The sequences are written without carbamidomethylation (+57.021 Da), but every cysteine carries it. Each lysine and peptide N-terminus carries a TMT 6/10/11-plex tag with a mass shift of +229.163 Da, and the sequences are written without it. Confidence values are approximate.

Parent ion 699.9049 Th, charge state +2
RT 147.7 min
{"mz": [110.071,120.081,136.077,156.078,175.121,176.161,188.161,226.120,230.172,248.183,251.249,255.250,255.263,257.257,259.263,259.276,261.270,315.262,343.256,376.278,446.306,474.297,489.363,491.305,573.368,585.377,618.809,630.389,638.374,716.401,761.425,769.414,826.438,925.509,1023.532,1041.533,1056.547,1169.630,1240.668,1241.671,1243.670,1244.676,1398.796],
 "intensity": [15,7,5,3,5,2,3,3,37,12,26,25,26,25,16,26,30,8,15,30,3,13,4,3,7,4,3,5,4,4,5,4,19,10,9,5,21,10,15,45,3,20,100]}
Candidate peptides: {"LMVGMFDK": "99%"}
Modified residues: only the fixed ones
Monoisotopic mass: 1397.7817 Da
Precursor mass error: +9.7 ppm
Matched intensity: 47%
Backbone bonds with an ion: 7 of 7
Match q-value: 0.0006
Species: Mytilus galloprovincialis
Peak assignments:
1398.796  parent
230.172  intact tag
376.278  y1
1056.547  y7
826.438  y5
343.256  b1
474.297  b2
925.509  y6
1023.532  b7
315.262  a1
573.368  b3
120.081  Imm-F
630.389  b4
761.425  b5
769.414  y4
638.374  y3
491.305  y2
446.306  a2

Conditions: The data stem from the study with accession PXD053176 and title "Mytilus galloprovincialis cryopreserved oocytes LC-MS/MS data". Material from Mytilus galloprovincialis was analysed. Sample conditions: material: oocytes; multiplexed conditions: seawater control, DMSO 1.5 M, ethylene glycol 1.5 M, each cryoprotectant with flash freezing or monitored slow freezing; fraction: 8. The protein sample was treated with trypsin for digestion. Instrument of acquisition: LTQ Orbitrap Elite.